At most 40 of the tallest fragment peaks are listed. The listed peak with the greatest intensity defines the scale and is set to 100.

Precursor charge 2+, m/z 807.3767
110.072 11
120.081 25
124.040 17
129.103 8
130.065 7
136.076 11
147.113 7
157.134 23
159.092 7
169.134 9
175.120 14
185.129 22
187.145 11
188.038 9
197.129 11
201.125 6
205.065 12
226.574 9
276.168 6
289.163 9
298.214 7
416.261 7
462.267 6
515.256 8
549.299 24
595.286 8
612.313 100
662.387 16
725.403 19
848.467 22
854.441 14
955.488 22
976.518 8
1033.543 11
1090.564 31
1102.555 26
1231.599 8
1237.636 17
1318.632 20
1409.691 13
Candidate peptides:
- GM(ox)GDFGGQWLSSVTR, 0.99
Modified residues: oxidation on M2 | Formula: C69H104N20O23S | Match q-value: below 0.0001 | Observed mass: 1612.739 Da | Stretches of unproven order: G1-M2, G3-D4, S12-V13
Fragment ions: y(1) +R (175.120) | y(2) +T (276.168) | y(4) +SV (462.267) | y(5) +S (549.299) | y(6) +L (662.387) | y(7) +W (848.467) | y(8) +Q (976.518) | y(9) +G (1033.543) | y(10) +G (1090.564) | y(11) +F (1237.636) | y(13) +GD (1409.691) | b(2) +GM(ox) (205.065) | immonium F (120.081) | immonium W (159.092)

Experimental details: The sample derives from Arabidopsis thaliana. Proteins were proteolysed with trypsin. Setup: Orbitrap Exploris 240, HCD.